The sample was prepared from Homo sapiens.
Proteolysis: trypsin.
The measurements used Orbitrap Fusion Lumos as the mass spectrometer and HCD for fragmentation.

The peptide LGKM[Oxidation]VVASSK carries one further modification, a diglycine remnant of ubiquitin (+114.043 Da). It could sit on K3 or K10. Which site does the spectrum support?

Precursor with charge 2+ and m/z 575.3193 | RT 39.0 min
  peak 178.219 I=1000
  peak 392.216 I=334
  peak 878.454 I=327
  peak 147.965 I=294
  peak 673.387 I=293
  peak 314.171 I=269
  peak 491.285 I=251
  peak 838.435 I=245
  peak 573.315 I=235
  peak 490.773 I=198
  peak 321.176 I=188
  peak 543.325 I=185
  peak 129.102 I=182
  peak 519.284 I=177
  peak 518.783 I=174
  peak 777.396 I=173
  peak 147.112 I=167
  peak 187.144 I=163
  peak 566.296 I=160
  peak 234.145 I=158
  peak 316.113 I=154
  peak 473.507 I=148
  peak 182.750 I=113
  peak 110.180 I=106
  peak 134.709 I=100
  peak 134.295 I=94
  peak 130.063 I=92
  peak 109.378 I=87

The location is K3: LGK[GG]M[Oxidation]VVASSK. y3 at 321.176, y4 at 392.216 and y5 at 491.285: consistent with K3, not with K10.

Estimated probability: 99%
Assignments: y1-H2O at 129.102, y1 at 147.112, y2 at 234.145, y3 at 321.176, y4 at 392.216, y5 at 491.285, y9²⁺ at 518.783, y9²⁺+i at 519.284, precursor-CH4SO²⁺ at 543.325, y6-NH3 at 573.315, y7-CH4SO at 673.387